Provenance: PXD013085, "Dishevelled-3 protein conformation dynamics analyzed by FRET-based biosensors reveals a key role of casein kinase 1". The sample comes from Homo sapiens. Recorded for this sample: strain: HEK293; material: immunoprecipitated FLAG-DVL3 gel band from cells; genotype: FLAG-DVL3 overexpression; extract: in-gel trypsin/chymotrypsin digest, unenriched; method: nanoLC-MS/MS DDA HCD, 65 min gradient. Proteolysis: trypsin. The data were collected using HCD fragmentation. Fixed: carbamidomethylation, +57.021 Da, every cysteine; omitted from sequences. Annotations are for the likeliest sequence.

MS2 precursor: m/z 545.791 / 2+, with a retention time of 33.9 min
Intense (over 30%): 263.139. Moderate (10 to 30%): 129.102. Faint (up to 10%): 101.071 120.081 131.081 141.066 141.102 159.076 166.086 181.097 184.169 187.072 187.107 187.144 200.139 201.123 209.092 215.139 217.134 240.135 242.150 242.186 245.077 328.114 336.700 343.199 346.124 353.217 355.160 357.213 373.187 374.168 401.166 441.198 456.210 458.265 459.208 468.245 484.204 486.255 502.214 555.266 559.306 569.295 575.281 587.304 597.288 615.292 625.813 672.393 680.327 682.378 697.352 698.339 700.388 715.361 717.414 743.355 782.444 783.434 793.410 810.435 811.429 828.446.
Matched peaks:
* 101.07 = immonium Q
* 120.08 = immonium F
* 166.09 = y1
* 187.14 = internal TL-CO
* 215.14 = internal TL
* 242.15 = internal LQ
* 242.19 = b2
* 245.08 = internal DE
* 263.14 = y2
* 328.11 = internal DET-H2O
* 343.20 = internal TLQ
* 346.12 = internal DET
* 357.21 = b3
* 373.19 = y3-H2O
* 374.17 = y3-NH3
* 459.21 = internal DETL
* 468.25 = b4-H2O
* 486.26 = b4
* 559.31 = a5
* 569.30 = b5-H2O
* 587.30 = b5
* 672.39 = a6
* 682.38 = b6-H2O
* 700.39 = b6
* 810.44 = b7-H2O
* 828.45 = b7
Potential peptides:
1. LKDETLQPF [99%]
Mods: none
Molecular formula: C50H79N11O16
Organism: Homo sapiens
Measured neutral mass: 1089.567 Da
Order taken from the database: L1-K2